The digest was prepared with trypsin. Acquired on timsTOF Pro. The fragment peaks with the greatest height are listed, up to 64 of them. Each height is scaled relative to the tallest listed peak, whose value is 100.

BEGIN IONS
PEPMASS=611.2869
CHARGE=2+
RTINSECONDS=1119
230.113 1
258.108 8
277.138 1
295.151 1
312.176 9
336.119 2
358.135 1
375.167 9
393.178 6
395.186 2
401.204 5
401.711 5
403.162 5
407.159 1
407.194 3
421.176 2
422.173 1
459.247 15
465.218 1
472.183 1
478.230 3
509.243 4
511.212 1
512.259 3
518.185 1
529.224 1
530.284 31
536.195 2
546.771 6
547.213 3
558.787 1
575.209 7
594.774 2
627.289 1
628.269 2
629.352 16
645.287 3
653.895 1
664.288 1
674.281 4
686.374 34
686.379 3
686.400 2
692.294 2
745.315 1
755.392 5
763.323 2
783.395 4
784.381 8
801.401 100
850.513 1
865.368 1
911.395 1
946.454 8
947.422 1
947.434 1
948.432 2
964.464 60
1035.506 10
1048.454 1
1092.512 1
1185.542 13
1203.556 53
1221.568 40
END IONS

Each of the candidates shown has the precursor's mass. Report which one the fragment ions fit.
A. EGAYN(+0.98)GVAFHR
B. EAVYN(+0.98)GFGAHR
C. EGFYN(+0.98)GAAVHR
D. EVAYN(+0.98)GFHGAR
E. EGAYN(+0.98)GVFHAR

(A)
Matched b and y fragment ions: 16 for A, 3 for B, 4 for C, 2 for D and 13 for E.

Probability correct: 99%
Peak annotations: 312.18 [y2 +HR], 459.25 [y3 +F], 530.28 [y4 +A], 629.35 [y5 +V], 686.37 [y6 +G], 801.40 [y7 +N(+0.98)], 401.20 [y7^2], 964.46 [y8 +Y], 1035.51 [y9 +A], 1092.51 [y10 +G], 546.77 [y10^2], 258.11 [b3 +EGA], 421.18 [b4 +Y], 536.20 [b5 +N(+0.98)], 692.29 [b7 +GV], 763.32 [b8 +A], 295.15 [y2-NH3], 784.38 [y7-NH3], 947.43 [y8-NH3], 403.16 [b4-H2O], 518.19 [b5-H2O], 575.21 [b6-H2O], 674.28 [b7-H2O], 745.32 [b8-H2O], 230.11 [a3], 393.18 [a4], 1221.57 [prec], 336.12 [int YN(+0.98)G], 407.16 [int GAYN(+0.98)]